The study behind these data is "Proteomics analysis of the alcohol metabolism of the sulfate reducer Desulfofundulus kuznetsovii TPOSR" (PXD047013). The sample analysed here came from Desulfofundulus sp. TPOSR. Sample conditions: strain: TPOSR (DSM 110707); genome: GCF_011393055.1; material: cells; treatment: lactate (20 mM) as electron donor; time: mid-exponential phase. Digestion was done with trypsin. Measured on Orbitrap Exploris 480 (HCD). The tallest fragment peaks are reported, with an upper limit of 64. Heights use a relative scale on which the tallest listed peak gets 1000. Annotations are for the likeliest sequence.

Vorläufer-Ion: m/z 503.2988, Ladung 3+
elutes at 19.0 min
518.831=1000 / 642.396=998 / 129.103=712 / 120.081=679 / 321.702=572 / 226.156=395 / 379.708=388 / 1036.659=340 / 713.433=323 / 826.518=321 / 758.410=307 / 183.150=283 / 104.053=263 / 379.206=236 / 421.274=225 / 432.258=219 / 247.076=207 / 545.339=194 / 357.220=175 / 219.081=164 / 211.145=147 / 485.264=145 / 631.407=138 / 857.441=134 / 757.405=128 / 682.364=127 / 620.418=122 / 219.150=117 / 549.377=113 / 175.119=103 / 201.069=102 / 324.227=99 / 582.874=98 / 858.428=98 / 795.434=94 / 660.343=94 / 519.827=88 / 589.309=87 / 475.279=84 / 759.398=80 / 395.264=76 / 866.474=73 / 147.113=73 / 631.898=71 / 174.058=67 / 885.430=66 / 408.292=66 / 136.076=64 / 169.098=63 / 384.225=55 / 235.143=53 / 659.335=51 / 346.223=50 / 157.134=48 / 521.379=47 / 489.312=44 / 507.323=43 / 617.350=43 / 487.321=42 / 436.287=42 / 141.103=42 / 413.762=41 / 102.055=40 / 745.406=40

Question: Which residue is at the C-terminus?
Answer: R, that is, arginine.

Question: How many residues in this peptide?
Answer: 13 residues long.

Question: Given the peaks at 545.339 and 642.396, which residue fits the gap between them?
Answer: The gap amounts to 97.057; the matching residue is proline (P) at residue mass 97.053.

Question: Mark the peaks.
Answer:
ion	m/z
y1	175.119
y3	432.258
y4	545.339
y5	642.396
y5++	321.702
y6	713.433
y6++	357.220
y7	826.518
y7++	413.762
y9	1036.659
y9++	518.831
y10++	582.874
y11++	631.407
y11+++	421.274
b2	247.076
b6	682.364
b8	866.474
a2	219.081
int(AP-CO)	141.103
int(AP)	169.098
int(PI-CO)	183.150
int(PI)	211.145
int(PK)	226.156
int(PIL)	324.227
int(PILA)	395.264
int(PKPIL)	549.377
int(PKPILA)	620.418
E immonium	102.055
M immonium	104.053

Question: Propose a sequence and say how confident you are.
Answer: MDPKPILAPIKER
Probability: 0.99